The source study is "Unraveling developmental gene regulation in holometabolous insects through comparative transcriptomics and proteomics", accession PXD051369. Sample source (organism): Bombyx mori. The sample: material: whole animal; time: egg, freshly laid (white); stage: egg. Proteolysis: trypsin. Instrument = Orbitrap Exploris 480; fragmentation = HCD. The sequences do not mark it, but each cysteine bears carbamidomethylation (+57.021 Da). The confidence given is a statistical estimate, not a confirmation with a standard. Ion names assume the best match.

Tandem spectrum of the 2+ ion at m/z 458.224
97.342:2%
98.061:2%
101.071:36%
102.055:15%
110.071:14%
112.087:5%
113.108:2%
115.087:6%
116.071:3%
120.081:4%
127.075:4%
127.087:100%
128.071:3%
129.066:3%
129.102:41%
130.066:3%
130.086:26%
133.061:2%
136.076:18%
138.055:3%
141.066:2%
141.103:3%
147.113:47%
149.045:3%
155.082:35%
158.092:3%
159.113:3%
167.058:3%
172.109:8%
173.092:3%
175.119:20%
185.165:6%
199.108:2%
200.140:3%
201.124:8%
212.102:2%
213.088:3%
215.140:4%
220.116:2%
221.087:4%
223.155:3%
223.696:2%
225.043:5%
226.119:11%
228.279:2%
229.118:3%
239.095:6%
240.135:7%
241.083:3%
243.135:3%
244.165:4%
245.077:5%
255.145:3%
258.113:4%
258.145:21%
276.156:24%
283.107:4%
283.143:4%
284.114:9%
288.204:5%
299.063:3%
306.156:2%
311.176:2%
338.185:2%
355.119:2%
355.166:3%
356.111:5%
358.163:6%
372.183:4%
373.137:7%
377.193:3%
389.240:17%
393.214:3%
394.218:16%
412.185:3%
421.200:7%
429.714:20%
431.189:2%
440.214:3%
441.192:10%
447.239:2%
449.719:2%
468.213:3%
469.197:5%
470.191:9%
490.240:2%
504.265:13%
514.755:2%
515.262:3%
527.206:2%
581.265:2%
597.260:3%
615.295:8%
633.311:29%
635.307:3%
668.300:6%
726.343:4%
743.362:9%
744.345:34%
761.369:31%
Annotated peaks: 101.071 (imm. Q), 102.055 (imm. E), 127.087 (a2), 129.102 (y1-H2O), 130.086 (y1-NH3), 147.113 (y1), 155.082 (b2), 201.124 (internal DI-CO), 215.140 (internal IE-CO), 226.119 (internal PQ), 229.118 (internal DI), 243.135 (internal IE), 245.077 (internal ED), 255.145 (a3), 258.145 (y2-H2O), 276.156 (y2), 283.143 (b3), 358.163 (internal EDI), 372.183 (y6-H2O²⁺), 373.137 (internal QED), 389.240 (y3), 412.185 (b4), 421.200 (y7-NH3²⁺), 429.714 (y7²⁺), 470.191 (internal PQED), 504.265 (y4), 527.206 (b5), 615.295 (y5-H2O), 633.311 (y5), 743.362 (y6-H2O), 744.345 (y6-NH3), 761.369 (y6)
Hits:
- GPQEDIEK	near certain
Modifications: none | Molecular formula: C38H62N10O16 | Calculated mass: 914.4345 Da | Intensity explained: 66% | Cleavages seen: 7 of 7 | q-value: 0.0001 | Protein match: K Homology domain-containing protein (A0A8R2QUL6) | Species: Bombyx mori | Neutral mass: 914.433 Da | Order taken from the database: none